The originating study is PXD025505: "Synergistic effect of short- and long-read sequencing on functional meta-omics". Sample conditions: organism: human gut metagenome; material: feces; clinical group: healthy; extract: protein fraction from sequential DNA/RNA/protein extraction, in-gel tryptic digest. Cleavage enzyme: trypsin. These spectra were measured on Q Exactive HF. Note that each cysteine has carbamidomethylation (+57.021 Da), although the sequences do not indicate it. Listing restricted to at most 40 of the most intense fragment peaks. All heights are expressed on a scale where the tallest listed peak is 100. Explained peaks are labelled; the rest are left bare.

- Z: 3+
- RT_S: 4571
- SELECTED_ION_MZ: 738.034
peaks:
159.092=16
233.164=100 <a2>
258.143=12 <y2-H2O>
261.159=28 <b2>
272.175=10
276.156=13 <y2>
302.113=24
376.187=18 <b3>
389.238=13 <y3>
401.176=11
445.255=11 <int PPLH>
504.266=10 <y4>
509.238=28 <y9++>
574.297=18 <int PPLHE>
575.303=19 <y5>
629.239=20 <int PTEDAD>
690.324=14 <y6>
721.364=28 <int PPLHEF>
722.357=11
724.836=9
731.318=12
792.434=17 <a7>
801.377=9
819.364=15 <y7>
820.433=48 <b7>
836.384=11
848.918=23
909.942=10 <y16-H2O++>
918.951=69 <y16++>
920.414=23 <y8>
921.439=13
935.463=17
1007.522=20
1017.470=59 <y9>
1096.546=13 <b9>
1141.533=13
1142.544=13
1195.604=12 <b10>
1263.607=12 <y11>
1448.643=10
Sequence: FLDPPLHEFVPTEDADIEK (prob. 0.99)
Formula: C102H150N22O33; Explained intensity: 73%; Backbone bonds with an ion: 13 of 18; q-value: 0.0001; Neutral mass: 2211.080 Da